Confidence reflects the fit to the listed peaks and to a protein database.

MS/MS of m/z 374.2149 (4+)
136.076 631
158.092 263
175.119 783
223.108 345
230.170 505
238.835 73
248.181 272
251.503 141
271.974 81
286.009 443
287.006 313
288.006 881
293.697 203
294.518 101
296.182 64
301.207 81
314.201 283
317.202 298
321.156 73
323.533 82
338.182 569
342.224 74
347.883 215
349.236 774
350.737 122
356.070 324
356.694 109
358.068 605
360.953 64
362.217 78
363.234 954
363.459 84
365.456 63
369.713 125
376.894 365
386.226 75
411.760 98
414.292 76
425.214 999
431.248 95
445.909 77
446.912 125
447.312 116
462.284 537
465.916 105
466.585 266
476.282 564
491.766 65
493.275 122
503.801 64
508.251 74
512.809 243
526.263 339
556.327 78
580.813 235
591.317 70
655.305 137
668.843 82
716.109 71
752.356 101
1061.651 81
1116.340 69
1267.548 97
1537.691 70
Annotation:
y(1): 175.119
y(2): 338.182
y(3): 425.214
y(4): 526.263
y(5): 655.305
y(6): 752.356
b(1): 317.202
b(3)(2+): 293.697
b(6)(3+): 323.533
b(8)(3+): 386.226
y(1)-NH3: 158.092
y(2)-NH3: 321.156
y(4)-H2O: 508.251
y(9)-NH3(2+): 580.813
b(4)-NH3(2+): 363.234
b(5)-NH3(2+): 411.760
b(6)-NH3(2+): 476.282
precursor-H2O(4+): 369.713
imm. Y: 136.076
tag ion: 230.170
Top candidate: [TMT6plex]-SLRRPETSYR
Assignment confidence: 0.99
Modifications: a TMT 6/10/11-plex tag on the N-terminus; Molecular formula: C61[13C]4H109N20[15N]O19; Theoretical neutral mass: 1492.8313 Da; Precursor mass error: -0.5 ppm; Explained intensity: 46%; Bonds covered: 8 of 9; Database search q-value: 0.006; Source protein: Tenascin (TNC, P24821); Protein positions: 760-769; Species: Homo sapiens; Precursor neutral mass: 1492.830 Da

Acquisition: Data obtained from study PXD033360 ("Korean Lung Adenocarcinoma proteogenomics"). Material from Homo sapiens was analysed. Conditions of this sample: material: lung tissue; clinical group: never-smoker lung adenocarcinoma without EGFR or ALK alteration; extract: tryptic peptides, high-pH reversed-phase fraction, global proteome; fraction: 19. The digesting enzyme was trypsin. Run on Q Exactive, fragmented with HCD.